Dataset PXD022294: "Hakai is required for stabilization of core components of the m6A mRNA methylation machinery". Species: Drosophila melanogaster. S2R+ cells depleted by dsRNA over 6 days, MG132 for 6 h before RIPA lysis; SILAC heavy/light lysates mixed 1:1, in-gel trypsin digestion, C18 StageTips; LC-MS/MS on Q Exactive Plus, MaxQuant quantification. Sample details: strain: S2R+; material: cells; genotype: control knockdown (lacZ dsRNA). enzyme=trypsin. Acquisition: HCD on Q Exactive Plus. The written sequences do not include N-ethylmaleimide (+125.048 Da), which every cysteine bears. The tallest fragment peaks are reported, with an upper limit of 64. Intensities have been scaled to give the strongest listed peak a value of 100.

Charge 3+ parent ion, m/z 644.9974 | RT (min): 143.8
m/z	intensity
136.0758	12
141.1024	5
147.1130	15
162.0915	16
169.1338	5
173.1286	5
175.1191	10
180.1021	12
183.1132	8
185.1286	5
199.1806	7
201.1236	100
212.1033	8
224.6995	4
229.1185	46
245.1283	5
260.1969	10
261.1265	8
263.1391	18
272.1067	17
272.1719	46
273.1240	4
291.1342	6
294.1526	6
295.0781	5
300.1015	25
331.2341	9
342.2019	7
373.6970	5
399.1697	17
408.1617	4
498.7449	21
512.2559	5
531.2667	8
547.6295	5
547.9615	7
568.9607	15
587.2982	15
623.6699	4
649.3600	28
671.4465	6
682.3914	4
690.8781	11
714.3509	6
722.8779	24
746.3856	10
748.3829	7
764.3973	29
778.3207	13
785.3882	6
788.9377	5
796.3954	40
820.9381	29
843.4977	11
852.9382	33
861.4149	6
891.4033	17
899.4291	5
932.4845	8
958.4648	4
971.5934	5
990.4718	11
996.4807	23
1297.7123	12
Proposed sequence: DLLM(+15.99)M(+15.99)PNDKGDLNIALK
Confidence in the match: 0.99
Chemical formula: C82H141N21O28S2
Calculated mass: 1931.9696 Da
Error: +0.4 ppm
Backbone bonds with an ion: 10 of 16
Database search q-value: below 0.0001
Neutral mass: 1931.970 Da
Residues whose order the peaks leave open: D1-L2, P6-D8, G10-D11, L12-I14
Assigned peaks:
147.1130 y1
260.1969 y2
331.2341 y3
671.4465 y6
843.4977 y8
971.5934 y9
1297.7123 y12
649.3600 y12++
722.8779 y13++
796.3954 y14++
531.2667 y14+++
852.9382 y15++
568.9607 y15+++
229.1185 b2
342.2019 b3
690.8781 y13-CH4SO++
764.3973 y14-CH4SO++
820.9381 y15-CH4SO++
201.1236 a2
623.6699 p-CH4SO+++
408.1617 int LM(+15.99)M(+15.99)